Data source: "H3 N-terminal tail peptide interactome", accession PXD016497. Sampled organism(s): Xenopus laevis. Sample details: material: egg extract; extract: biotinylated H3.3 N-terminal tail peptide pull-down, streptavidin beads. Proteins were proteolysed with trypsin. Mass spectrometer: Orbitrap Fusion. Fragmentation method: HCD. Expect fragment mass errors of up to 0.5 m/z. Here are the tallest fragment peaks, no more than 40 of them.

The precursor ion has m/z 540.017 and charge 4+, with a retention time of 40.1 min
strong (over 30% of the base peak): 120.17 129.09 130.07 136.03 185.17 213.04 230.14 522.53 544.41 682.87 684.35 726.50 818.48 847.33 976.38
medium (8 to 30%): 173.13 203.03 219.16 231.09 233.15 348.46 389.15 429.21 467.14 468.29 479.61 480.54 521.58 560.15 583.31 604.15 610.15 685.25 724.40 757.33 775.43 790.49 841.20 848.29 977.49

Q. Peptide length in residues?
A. 18 residues.

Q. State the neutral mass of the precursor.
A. Neutral mass = 4 × (m/z − 1.00728) = 2156.039 Da.

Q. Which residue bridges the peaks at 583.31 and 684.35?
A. Subtraction gives 101.04, which matches the residue mass of threonine (T) (101.05).

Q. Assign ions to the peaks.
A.
- 129.09: y1-H2O
- 136.03: Imm-Y
- 684.35: y6
- 847.33: y7
- 120.17: Imm-F
- 682.87: y11²⁺
- 213.04: b2-H2O
- 976.38: y8
- 726.50: y12²⁺
- 468.29: y4
- 583.31: y5
- 848.29: y7 isotope
- 685.25: y6 isotope
- 203.03: a2
- 775.43: b7-H2O
- 841.20: y14²⁺
- 790.49: y13²⁺
- 977.49: y8 isotope

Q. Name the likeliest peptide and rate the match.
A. ETVFTKSPYQEYTDHLAK [99%]

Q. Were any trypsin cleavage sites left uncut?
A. 1 missed, following K6.

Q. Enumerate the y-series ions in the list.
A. y4, y5, y6, y7, y8, y11, y12, y13 and y14.

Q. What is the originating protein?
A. Small ribosomal subunit protein uS5 (rps2.S, A0A1L8EQX4), residues 245 to 262.

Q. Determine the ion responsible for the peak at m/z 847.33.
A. The peak at m/z 847.33 is assigned to y7, which represents the last 7 residues (YTDHLAK), charge 1+.